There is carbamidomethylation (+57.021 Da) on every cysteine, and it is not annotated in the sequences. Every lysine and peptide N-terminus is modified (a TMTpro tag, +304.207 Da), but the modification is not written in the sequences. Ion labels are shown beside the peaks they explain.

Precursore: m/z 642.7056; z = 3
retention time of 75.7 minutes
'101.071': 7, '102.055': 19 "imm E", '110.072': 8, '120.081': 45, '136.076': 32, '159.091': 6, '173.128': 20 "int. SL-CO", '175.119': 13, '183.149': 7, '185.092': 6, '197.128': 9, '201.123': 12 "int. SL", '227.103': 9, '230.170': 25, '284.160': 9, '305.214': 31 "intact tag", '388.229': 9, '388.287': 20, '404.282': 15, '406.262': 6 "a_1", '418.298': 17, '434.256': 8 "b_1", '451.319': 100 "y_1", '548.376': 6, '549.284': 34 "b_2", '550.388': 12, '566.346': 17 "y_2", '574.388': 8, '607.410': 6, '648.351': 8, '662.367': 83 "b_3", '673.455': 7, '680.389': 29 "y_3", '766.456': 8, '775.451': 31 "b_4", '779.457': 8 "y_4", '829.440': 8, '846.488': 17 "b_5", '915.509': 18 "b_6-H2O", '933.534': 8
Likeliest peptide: EDLIASLTVNDK
Reliability: 99%
Lower-ranked matches: none found
Formula: C72[13C]14H146N16[15N]4O28
Monoisotopic mass: 1925.0967 Da
Mass error: -0.9 ppm
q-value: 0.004

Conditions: Biological source: Arabidopsis thaliana. Experimental condition: material: seedlings; medium: MS solid medium. The enzyme used for digestion was trypsin. Spectra were acquired by HCD fragmentation; the instrument was Q Exactive HF.